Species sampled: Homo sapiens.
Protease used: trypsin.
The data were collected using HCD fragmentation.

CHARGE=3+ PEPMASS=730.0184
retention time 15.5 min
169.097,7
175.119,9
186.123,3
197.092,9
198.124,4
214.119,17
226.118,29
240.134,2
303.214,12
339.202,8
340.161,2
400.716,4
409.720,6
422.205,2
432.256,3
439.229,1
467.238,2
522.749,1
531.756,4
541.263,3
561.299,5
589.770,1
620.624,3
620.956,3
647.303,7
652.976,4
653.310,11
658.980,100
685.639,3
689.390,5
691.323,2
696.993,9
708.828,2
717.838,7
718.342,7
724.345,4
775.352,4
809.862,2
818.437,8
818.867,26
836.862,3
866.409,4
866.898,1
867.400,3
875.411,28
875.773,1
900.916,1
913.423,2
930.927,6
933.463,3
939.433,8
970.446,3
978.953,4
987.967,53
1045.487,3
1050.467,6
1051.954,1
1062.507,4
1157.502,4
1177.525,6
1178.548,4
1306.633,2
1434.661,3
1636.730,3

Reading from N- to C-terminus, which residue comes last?
Arginine, symbol R.

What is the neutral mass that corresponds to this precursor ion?
2187.033 Da, from (m/z − 1.00728) × 3.

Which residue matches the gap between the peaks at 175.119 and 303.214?
The step is 128.095; lysine (K) has residue mass 128.095 and matches it.

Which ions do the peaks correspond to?
175.12 y1 +R | 303.21 y2 +K | 432.26 y3 +E | 561.30 y4 +E | 689.39 y5 +K | 818.44 y6 +E | 409.72 y6++ | 933.46 y7 +D | 467.24 y7++ | 1062.51 y8 +E | 531.76 y8++ | 1177.53 y9 +D | 653.31 y10++ +K | 1434.66 y11 +E | 717.84 y11++ | 775.35 y12++ +D | 1636.73 y13 +S | 818.87 y13++ | 875.41 y14++ +I | 939.43 y15++ +Q | 987.97 y16++ +P | 658.98 y16+++ | 696.99 y17+++ +N | 214.12 b2 +VN | 439.23 b4 +PQ | 400.72 y6-H2O++ | 1045.49 y8-NH3 | 522.75 y8-H2O++ | 708.83 y11-H2O++ | 809.86 y13-H2O++ | 866.41 y14-H2O++ | 866.90 y14-NH3++ | 930.93 y15-NH3++ | 978.95 y16-H2O++ | 197.09 b2-NH3 | 422.21 b4-NH3 | 186.12 a2 | 724.35 p-NH3+++ | 198.12 internal PQ-CO | 226.12 internal PQ | 339.20 internal PQI | 340.16 internal NPQ | 541.26 internal PQISD | 718.34 y11++ iso1

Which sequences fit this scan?
VNPQISDEKDEDEKEEKR, probability 0.99